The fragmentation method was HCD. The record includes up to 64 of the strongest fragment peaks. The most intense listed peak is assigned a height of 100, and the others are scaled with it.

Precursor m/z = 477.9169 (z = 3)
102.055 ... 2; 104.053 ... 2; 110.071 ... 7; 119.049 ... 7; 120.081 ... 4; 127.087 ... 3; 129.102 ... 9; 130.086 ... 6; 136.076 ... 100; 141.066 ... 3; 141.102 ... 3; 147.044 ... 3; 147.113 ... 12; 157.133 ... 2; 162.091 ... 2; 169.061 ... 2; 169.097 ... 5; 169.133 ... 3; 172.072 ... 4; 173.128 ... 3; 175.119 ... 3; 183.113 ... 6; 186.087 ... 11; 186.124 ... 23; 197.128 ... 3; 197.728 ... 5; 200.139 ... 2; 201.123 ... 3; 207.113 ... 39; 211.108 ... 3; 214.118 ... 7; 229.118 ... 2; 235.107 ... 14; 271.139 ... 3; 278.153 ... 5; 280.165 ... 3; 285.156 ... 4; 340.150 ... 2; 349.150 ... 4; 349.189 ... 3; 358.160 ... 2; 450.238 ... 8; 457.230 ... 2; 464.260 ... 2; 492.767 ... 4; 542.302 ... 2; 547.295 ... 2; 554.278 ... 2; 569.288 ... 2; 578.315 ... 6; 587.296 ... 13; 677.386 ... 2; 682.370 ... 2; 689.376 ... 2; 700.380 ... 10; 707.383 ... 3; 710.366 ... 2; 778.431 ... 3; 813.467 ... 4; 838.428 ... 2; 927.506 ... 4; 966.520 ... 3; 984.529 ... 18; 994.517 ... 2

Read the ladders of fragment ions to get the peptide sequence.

From precursor m/z 477.9169 and charge 3+, the neutral mass comes to 1430.729 Da.

The y-ion series, read from the C-terminus, with a start of 19.018 (water plus a proton):
y1 147.113: +128.095 = K
y2 278.153: +131.040 = M
y3 349.189: +71.036 = A
y4 450.238: +101.049 = T
y5 587.296: +137.058 = H
y6 700.380: +113.084 = L/I
y7 813.467: +113.087 = L/I
y8 927.506: +114.039 = N
y9 984.529: +57.023 = G
Intact peptide (MH+) less the final y ion: 447.21 = a gap of unknown composition

b ladder from the N-terminus, baseline proton = 1.007:
b2 235.107: +234.100 = a gap, perhaps A + Y, or F + S, or H + P
b3 349.150: +114.043 = N

b 349.150 plus y 984.529 differs from the neutral mass plus two protons by 99.06 = V

The steps fix (234.100 Da)NVGNLLHTAMK, where a mass stands for residues that they leave open. Each L may be isoleucine.

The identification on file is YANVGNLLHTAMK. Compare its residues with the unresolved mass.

YA accounts for the 234.100 gap (calc. 234.100).
Total: 1430.734 Da calculated, 1430.729 Da from the precursor.

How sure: 0.99
Peak labels: 104.053 = immonium M | 110.071 = immonium H | 129.102 = y1-H2O | 130.086 = y1-NH3 | 136.076 = immonium Y | 147.113 = y1 | 172.072 = internal GN | 186.087 = internal AN | 186.124 = internal NV-CO | 207.113 = a2 | 214.118 = internal NV | 235.107 = b2 | 271.139 = internal NVG | 278.153 = y2 | 285.156 = internal ANV | 349.150 = b3 | 349.189 = y3 | 450.238 = y4 | 464.260 = y8++ | 492.767 = y9++ | 542.302 = y10++ | 569.288 = y5-H2O | 587.296 = y5 | 682.370 = y6-H2O | 700.380 = y6 | 813.467 = y7 | 927.506 = y8 | 966.520 = y9-H2O | 984.529 = y9